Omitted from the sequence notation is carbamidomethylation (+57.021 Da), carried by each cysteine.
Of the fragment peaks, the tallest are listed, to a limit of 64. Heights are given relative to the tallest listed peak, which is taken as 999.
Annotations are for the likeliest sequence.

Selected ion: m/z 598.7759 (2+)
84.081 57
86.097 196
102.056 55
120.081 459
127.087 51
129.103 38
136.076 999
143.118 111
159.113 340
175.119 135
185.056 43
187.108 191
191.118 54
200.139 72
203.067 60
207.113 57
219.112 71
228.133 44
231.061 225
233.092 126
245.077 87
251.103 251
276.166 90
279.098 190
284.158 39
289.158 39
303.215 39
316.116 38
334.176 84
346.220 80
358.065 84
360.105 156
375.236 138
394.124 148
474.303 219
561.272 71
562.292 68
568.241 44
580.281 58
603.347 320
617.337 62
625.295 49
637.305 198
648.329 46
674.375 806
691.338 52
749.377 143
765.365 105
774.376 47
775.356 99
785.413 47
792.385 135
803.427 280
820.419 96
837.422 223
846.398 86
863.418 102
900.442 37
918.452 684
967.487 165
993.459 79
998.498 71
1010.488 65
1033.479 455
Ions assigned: 136.08 Imm-Y; 918.45 y8; 1033.48 y9; 603.35 y5; 803.43 y7; 251.10 a2; 231.06 internal DD; 474.30 y4; 279.10 b2; 360.11 internal DDE; 394.12 b3; 375.24 y3; 175.12 y1; 276.17 y2; 245.08 internal DE; 203.07 internal DD-CO; 102.06 Imm-E; 785.41 y7-H2O; 316.12 internal DEA; 900.44 y8-H2O
ID: YDDEAEVVTR (confidence 0.99)
Modifications: none | Precursor error: +1.3 ppm | Matched intensity: 47% | Bond coverage: 8 of 9 | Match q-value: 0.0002 | Source protein: Lipoamide acyltransferase component of branched-chain alpha-keto acid dehydrogenase complex (bkdB, Q9I1M0) | Residues whose order the peaks leave open: E4-A5

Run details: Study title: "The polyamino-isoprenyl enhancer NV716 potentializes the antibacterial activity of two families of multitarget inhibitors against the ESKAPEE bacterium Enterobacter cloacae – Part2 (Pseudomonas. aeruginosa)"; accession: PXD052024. The sample derives from Pseudomonas aeruginosa BWHPSA046. Recorded for this sample: strain: PAO1; material: total cell lysate; extract: streptavidin enrichment of desthiobiotin-clicked proteins. The peptides result from digestion with trypsin. The mass spectrometer was Q Exactive Plus. The software merged each recognised isotope cluster into one peak at charge 1.